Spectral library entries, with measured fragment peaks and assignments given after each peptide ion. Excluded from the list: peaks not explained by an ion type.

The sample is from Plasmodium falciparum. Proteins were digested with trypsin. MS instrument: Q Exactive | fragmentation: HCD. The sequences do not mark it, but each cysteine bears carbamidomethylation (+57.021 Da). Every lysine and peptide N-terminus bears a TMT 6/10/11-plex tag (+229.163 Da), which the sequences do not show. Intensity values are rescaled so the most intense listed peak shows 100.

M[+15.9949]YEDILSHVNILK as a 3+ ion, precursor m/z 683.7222
- moz=110.072, rel=100, assignment=Imm-H
- moz=136.076, rel=6, assignment=Imm-Y
- moz=183.113, rel=2, assignment=internal-LS-H2O
- moz=197.103, rel=8, assignment=internal-SH-CO
- moz=200.139, rel=4, assignment=internal-NI-CO
- moz=201.123, rel=3, assignment=internal-LS
- moz=207.088, rel=2, assignment=internal-SH-H2O
- moz=209.140, rel=9, assignment=internal-HV-CO
- moz=214.119, rel=4, assignment=internal-VN
- moz=225.098, rel=9, assignment=internal-SH
- moz=228.134, rel=3, assignment=internal-NI
- moz=230.170, rel=45, assignment=whole tag
- moz=237.135, rel=4, assignment=internal-HV
- moz=324.167, rel=3, assignment=internal-SHV
- moz=327.203, rel=1, assignment=internal-VNI
- moz=338.182, rel=1, assignment=internal-LSH
- moz=351.177, rel=2, assignment=internal-HVN
- moz=376.276, rel=36, assignment=y1
- moz=377.206, rel=3, assignment=b1
- moz=408.140, rel=2, assignment=internal-YED
- moz=438.210, rel=2, assignment=internal-SHVN
- moz=464.262, rel=1, assignment=internal-HVNI
- moz=471.350, rel=1, assignment=y2-H2O
- moz=476.271, rel=2, assignment=b2-CH4SO
- moz=476.810, rel=1, assignment=y6²⁺
- moz=489.360, rel=28, assignment=y2
- moz=540.269, rel=2, assignment=b2
- moz=602.444, rel=9, assignment=y3
- moz=605.314, rel=4, assignment=b3-CH4SO
- moz=669.312, rel=2, assignment=b3
- moz=699.460, rel=3, assignment=y4-NH3
- moz=716.487, rel=24, assignment=y4
- moz=720.340, rel=39, assignment=b4-CH4SO
- moz=784.339, rel=18, assignment=b4
- moz=815.556, rel=10, assignment=y5
- moz=833.424, rel=17, assignment=b5-CH4SO
- moz=897.423, rel=11, assignment=b5
- moz=946.509, rel=11, assignment=b6-CH4SO
- moz=952.616, rel=1, assignment=y6
- moz=1010.507, rel=5, assignment=b6
- moz=1033.541, rel=12, assignment=b7-CH4SO
- moz=1039.647, rel=2, assignment=y7
- moz=1079.528, rel=4, assignment=b7-H2O
- moz=1097.539, rel=4, assignment=b7
ID confidence: confident, 99%

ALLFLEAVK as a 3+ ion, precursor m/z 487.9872
- moz=120.081, rel=63, assignment=Imm-F
- moz=143.118, rel=9, assignment=internal-AV-CO
- moz=171.113, rel=1, assignment=internal-AV
- moz=173.092, rel=4, assignment=internal-EA-CO
- moz=183.077, rel=3, assignment=internal-EA-H2O
- moz=201.087, rel=2, assignment=internal-EA
- moz=215.139, rel=4, assignment=internal-LE-CO
- moz=230.170, rel=33, assignment=whole tag
- moz=233.165, rel=2, assignment=internal-LF-CO
- moz=238.176, rel=1, assignment=y2²⁺
- moz=243.134, rel=9, assignment=internal-LE
- moz=261.160, rel=3, assignment=internal-LF
- moz=273.213, rel=7, assignment=a1
- moz=301.208, rel=25, assignment=b1
- moz=314.171, rel=1, assignment=internal-LEA
- moz=359.249, rel=3, assignment=y1-NH3
- moz=376.276, rel=79, assignment=y1
- moz=386.297, rel=10, assignment=a2
- moz=414.292, rel=64, assignment=b2
- moz=475.344, rel=38, assignment=y2
- moz=499.381, rel=9, assignment=a3
- moz=527.376, rel=100, assignment=b3
- moz=546.382, rel=27, assignment=y3
- moz=646.449, rel=12, assignment=a4
- moz=657.413, rel=5, assignment=y4-H2O
- moz=674.444, rel=67, assignment=b4
- moz=675.423, rel=11, assignment=y4
- moz=759.533, rel=2, assignment=a5
- moz=787.529, rel=10, assignment=b5
- moz=916.570, rel=4, assignment=b6
ID confidence: confident, 99%

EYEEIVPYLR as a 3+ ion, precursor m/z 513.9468
- moz=112.087, rel=3, assignment=Imm-R-NH3
- moz=136.076, rel=19, assignment=Imm-Y
- moz=157.109, rel=2, assignment=y1-H2O
- moz=158.093, rel=10, assignment=y1-NH3
- moz=169.134, rel=2, assignment=internal-VP-CO
- moz=175.119, rel=51, assignment=y1
- moz=185.165, rel=2, assignment=internal-IV-CO
- moz=197.129, rel=5, assignment=internal-VP
- moz=213.160, rel=1, assignment=internal-IV
- moz=230.170, rel=32, assignment=whole tag
- moz=233.129, rel=39, assignment=internal-PY-CO
- moz=249.160, rel=12, assignment=internal-YL-CO
- moz=261.123, rel=31, assignment=internal-PY
- moz=271.177, rel=17, assignment=y2-NH3
- moz=274.663, rel=14, assignment=y4²⁺
- moz=277.155, rel=5, assignment=internal-YL
- moz=288.203, rel=12, assignment=y2
- moz=293.113, rel=1, assignment=internal-YE
- moz=331.218, rel=11, assignment=a1
- moz=359.213, rel=41, assignment=b1
- moz=374.207, rel=7, assignment=internal-PYL
- moz=434.240, rel=6, assignment=y3-NH3
- moz=451.267, rel=23, assignment=y3
- moz=494.281, rel=11, assignment=a2
- moz=522.277, rel=29, assignment=b2
- moz=530.309, rel=3, assignment=y4-H2O
- moz=531.293, rel=13, assignment=y4-NH3
- moz=548.319, rel=100, assignment=y4
- moz=623.324, rel=20, assignment=a3
- moz=630.361, rel=1, assignment=y5-NH3
- moz=647.388, rel=14, assignment=y5
- moz=651.319, rel=72, assignment=b3
- moz=752.367, rel=39, assignment=a4
- moz=760.471, rel=3, assignment=y6
- moz=762.351, rel=2, assignment=b4-H2O
- moz=780.362, rel=100, assignment=b4
- moz=865.451, rel=7, assignment=a5
- moz=893.446, rel=9, assignment=b5
ID confidence: confident, 99%

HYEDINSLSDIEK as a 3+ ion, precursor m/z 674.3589
- moz=110.072, rel=3, assignment=Imm-H
- moz=136.076, rel=17, assignment=Imm-Y
- moz=173.129, rel=11, assignment=internal-SL-CO
- moz=174.088, rel=4, assignment=internal-NS-CO
- moz=175.071, rel=2, assignment=internal-SD-CO
- moz=183.113, rel=3, assignment=internal-SL-H2O
- moz=184.072, rel=9, assignment=internal-NS-H2O
- moz=185.056, rel=2, assignment=internal-SD-H2O
- moz=201.124, rel=24, assignment=internal-SL
- moz=202.082, rel=11, assignment=internal-NS
- moz=203.066, rel=4, assignment=internal-SD
- moz=215.139, rel=1, assignment=internal-IE-CO
- moz=227.066, rel=1, assignment=internal-ED-H2O
- moz=228.134, rel=2, assignment=internal-IN
- moz=229.118, rel=4, assignment=internal-DI
- moz=230.170, rel=54, assignment=whole tag
- moz=243.134, rel=1, assignment=internal-IE
- moz=244.158, rel=2, assignment=y2-H2O²⁺
- moz=245.077, rel=2, assignment=internal-ED
- moz=265.118, rel=2, assignment=internal-YE-CO
- moz=265.650, rel=2, assignment=b2²⁺
- moz=270.145, rel=4, assignment=internal-SLS-H2O
- moz=288.155, rel=2, assignment=internal-SLS
- moz=293.113, rel=1, assignment=internal-YE
- moz=297.156, rel=4, assignment=internal-INS-H2O
- moz=298.140, rel=4, assignment=internal-LSD-H2O
- moz=315.166, rel=3, assignment=internal-INS
- moz=316.150, rel=2, assignment=internal-LSD
- moz=330.171, rel=14, assignment=b3²⁺
- moz=339.234, rel=8, assignment=a1
- moz=359.249, rel=1, assignment=y1-NH3
- moz=367.229, rel=41, assignment=b1
- moz=376.276, rel=52, assignment=y1
- moz=378.679, rel=7, assignment=b4-H2O²⁺
- moz=387.685, rel=86, assignment=b4²⁺
- moz=408.140, rel=3, assignment=internal-YED
- moz=444.226, rel=7, assignment=b5²⁺
- moz=487.308, rel=10, assignment=y2-H2O
- moz=492.243, rel=3, assignment=b6-H2O²⁺
- moz=501.248, rel=11, assignment=b6²⁺
- moz=502.297, rel=4, assignment=a2
- moz=505.319, rel=68, assignment=y2
- moz=530.293, rel=17, assignment=b2
- moz=535.759, rel=11, assignment=b7-H2O²⁺
- moz=544.765, rel=6, assignment=b7²⁺
- moz=618.403, rel=29, assignment=y3
- moz=631.340, rel=3, assignment=a3
- moz=659.336, rel=20, assignment=b3
- moz=733.430, rel=17, assignment=y4
- moz=756.352, rel=3, assignment=b4-H2O
- moz=774.362, rel=100, assignment=b4
- moz=802.452, rel=3, assignment=y5-H2O
- moz=820.462, rel=33, assignment=y5
- moz=859.452, rel=5, assignment=a5
- moz=887.447, rel=17, assignment=b5
- moz=933.544, rel=3, assignment=y6
- moz=1001.490, rel=9, assignment=b6
- moz=1020.578, rel=1, assignment=y7
- moz=1060.528, rel=2, assignment=a7
- moz=1070.511, rel=7, assignment=b7-H2O
- moz=1088.522, rel=4, assignment=b7
ID confidence: confident, 99%

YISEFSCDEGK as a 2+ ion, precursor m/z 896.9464
- moz=120.081, rel=3, assignment=Imm-F
- moz=136.076, rel=1, assignment=Imm-Y
- moz=217.082, rel=1, assignment=internal-SE
- moz=230.170, rel=100, assignment=whole tag
- moz=276.065, rel=1, assignment=internal-CD
- moz=363.097, rel=2, assignment=internal-SCD
- moz=364.151, rel=1, assignment=internal-SEF
- moz=365.239, rel=23, assignment=a1
- moz=376.276, rel=9, assignment=y1
- moz=393.234, rel=47, assignment=b1
- moz=433.297, rel=18, assignment=y2
- moz=478.323, rel=7, assignment=a2
- moz=506.318, rel=14, assignment=b2
- moz=544.330, rel=4, assignment=y3-H2O
- moz=562.340, rel=16, assignment=y3
- moz=565.356, rel=2, assignment=a3
- moz=575.339, rel=2, assignment=b3-H2O
- moz=593.350, rel=9, assignment=b3
- moz=677.367, rel=5, assignment=y4
- moz=694.398, rel=6, assignment=a4
- moz=704.383, rel=3, assignment=b4-H2O
- moz=722.393, rel=12, assignment=b4
- moz=837.398, rel=3, assignment=y5
- moz=841.467, rel=3, assignment=a5
- moz=869.461, rel=4, assignment=b5
- moz=924.430, rel=6, assignment=y6
- moz=956.493, rel=2, assignment=b6
- moz=1071.498, rel=4, assignment=y7
- moz=1200.541, rel=1, assignment=y8
- moz=1231.551, rel=3, assignment=b8
- moz=1232.554, rel=4, assignment=b8 13C
- moz=1287.574, rel=3, assignment=y9
- moz=1400.658, rel=2, assignment=y10
- moz=1401.659, rel=2, assignment=y10 13C
ID confidence: confident, 99%

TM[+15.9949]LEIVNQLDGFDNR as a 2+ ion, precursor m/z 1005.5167
- moz=112.087, rel=7, assignment=Imm-R-NH3
- moz=120.081, rel=17, assignment=Imm-F
- moz=157.108, rel=2, assignment=y1-H2O
- moz=158.092, rel=10, assignment=y1-NH3
- moz=175.119, rel=25, assignment=y1
- moz=177.102, rel=4, assignment=internal-GF-CO
- moz=205.097, rel=3, assignment=internal-GF
- moz=229.118, rel=2, assignment=internal-LD
- moz=230.077, rel=3, assignment=internal-DN
- moz=230.170, rel=81, assignment=whole tag
- moz=243.109, rel=6, assignment=internal-NQ
- moz=243.134, rel=4, assignment=internal-LE
- moz=272.135, rel=30, assignment=y2-NH3
- moz=289.162, rel=100, assignment=y2
- moz=303.223, rel=20, assignment=a1
- moz=320.124, rel=4, assignment=internal-DGF
- moz=331.218, rel=21, assignment=b1
- moz=387.162, rel=3, assignment=y3-NH3
- moz=404.189, rel=3, assignment=y3
- moz=414.255, rel=16, assignment=b2-CH4SO
- moz=435.151, rel=3, assignment=internal-DGFD
- moz=478.254, rel=6, assignment=b2
- moz=527.339, rel=11, assignment=b3-CH4SO
- moz=563.342, rel=3, assignment=a3
- moz=591.252, rel=6, assignment=y5-NH3
- moz=608.279, rel=72, assignment=y5
- moz=656.382, rel=43, assignment=b4-CH4SO
- moz=706.280, rel=3, assignment=y6-NH3
- moz=720.380, rel=10, assignment=b4
- moz=723.306, rel=3, assignment=y6
- moz=769.466, rel=24, assignment=b5-CH4SO
- moz=833.464, rel=5, assignment=b5
- moz=836.389, rel=3, assignment=y7
- moz=868.535, rel=13, assignment=b6-CH4SO
- moz=932.534, rel=2, assignment=b6
- moz=973.514, rel=11, assignment=p-CH4SO²⁺
- moz=982.577, rel=7, assignment=b7-CH4SO
- moz=1046.572, rel=2, assignment=b7
- moz=1061.462, rel=3, assignment=y9-NH3
- moz=1078.492, rel=5, assignment=y9
- moz=1110.634, rel=3, assignment=b8-CH4SO
- moz=1177.558, rel=5, assignment=y10
- moz=1290.639, rel=4, assignment=y11
- moz=1338.742, rel=4, assignment=b10-CH4SO
- moz=1419.684, rel=2, assignment=y12
- moz=1532.766, rel=2, assignment=y13
- moz=1615.803, rel=4, assignment=y14-CH4SO
ID confidence: confident, 99%